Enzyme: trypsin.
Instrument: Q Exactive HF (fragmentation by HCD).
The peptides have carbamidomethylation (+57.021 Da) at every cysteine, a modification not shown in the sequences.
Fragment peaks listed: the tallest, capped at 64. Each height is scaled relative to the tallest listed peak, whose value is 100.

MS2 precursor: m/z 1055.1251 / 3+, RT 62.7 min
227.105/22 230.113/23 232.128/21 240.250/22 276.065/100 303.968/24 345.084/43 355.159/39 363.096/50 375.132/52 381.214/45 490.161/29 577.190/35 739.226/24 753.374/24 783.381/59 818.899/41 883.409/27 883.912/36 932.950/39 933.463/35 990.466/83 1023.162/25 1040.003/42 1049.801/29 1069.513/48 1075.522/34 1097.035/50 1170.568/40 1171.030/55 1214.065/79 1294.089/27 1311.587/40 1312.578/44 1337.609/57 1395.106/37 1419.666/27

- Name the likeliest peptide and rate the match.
  - DVCDSCSFNVDVEAPRQDSSGQSLESFK - 0.98

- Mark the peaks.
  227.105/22 [?] 230.113/23 [?] 232.128/21 [?] 240.250/22 [?] 276.065/100 [int CD] 303.968/24 [?] 345.084/43 [int CDS-18] 355.159/39 [?] 363.096/50 [int CDS] 375.132/52 [b3] 381.214/45 [y3] 490.161/29 [b4] 577.190/35 [b5] 739.226/24 [?] 753.374/24 [?] 783.381/59 [y14(2+)] 818.899/41 [y15(2+)] 883.409/27 [y16(2+)] 883.912/36 [y16(2+) M+1] 932.950/39 [y17(2+)] 933.463/35 [?] 990.466/83 [y18(2+)] 1023.162/25 [?] 1040.003/42 [y19(2+)] 1049.801/29 [?] 1069.513/48 [y10] 1075.522/34 [?] 1097.035/50 [y20(2+)] 1170.568/40 [y21(2+)] 1171.030/55 [?] 1214.065/79 [y22(2+)] 1294.089/27 [y23(2+)] 1311.587/40 [?] 1312.578/44 [y12] 1337.609/57 [y24(2+)] 1395.106/37 [y25(2+)] 1419.666/27 [?]

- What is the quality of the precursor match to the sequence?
  The calculated m/z is 1055.1242, so the error is +0.9 ppm.

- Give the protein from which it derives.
  Myosin-binding protein C, fast-type (Mybpc2, Q5XKE0), residues 138 to 165.

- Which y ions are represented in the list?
  y3, y10, y12, y14, y15, y16, y17, y18, y19, y20, y21, y22, y23, y24 and y25.

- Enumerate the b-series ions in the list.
  b3, b4 and b5.